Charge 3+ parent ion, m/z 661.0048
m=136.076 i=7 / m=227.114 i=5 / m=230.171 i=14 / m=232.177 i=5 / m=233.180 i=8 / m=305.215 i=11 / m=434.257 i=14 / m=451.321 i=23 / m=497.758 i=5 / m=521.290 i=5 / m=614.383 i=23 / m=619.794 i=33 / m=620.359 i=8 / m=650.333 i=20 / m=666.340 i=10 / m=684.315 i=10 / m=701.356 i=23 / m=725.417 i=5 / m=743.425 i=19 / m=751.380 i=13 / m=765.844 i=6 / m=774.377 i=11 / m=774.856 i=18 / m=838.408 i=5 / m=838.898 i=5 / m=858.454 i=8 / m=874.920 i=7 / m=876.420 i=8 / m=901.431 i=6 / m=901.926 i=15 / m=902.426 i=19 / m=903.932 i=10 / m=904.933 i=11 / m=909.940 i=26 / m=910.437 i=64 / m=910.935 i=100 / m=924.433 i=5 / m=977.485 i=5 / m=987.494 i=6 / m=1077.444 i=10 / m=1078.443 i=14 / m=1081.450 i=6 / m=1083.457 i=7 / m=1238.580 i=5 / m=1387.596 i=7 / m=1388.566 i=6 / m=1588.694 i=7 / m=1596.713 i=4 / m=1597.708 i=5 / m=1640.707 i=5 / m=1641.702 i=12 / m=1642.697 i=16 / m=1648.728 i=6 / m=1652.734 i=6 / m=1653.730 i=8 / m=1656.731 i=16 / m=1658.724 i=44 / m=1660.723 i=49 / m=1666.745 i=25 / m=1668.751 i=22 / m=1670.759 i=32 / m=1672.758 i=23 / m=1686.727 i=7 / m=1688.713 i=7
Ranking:
- [TMTpro]-ESETSREDEYK[TMTpro], probability 0.99
Modified residues: a TMTpro tag on the N-terminus and a TMTpro tag on K11; Elemental formula: C71[13C]14H135N17[15N]4O32; Bond coverage: 10 of 10; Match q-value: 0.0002; From protein: Protein phosphatase 1 regulatory subunit 12A (PPP1R12A, O14974); Position in protein: 745-755; Protein's organism: Homo sapiens; Neutral mass: 1979.993 Da; Residues the ladder does not order: none
Assignments:
- 451.32: y1
- 614.38: y2
- 743.43: y3
- 858.45: y4
- 987.49: y5
- 666.34: y8^2+
- 774.38: y10^2+
- 434.26: b1
- 521.29: b2
- 650.33: b3
- 751.38: b4
- 838.41: b5
- 497.76: b6^2+
- 1238.58: b8
- 619.79: b8^2+
- 684.32: b9^2+
- 765.84: b10^2+
- 725.42: y3-H2O
- 977.49: b6-NH3
- 136.08: Y immonium
- 305.22: tag ion

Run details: Species sampled: Homo sapiens. Sample conditions: material: cells. Digestion: trypsin. Method used for fragmentation: HCD.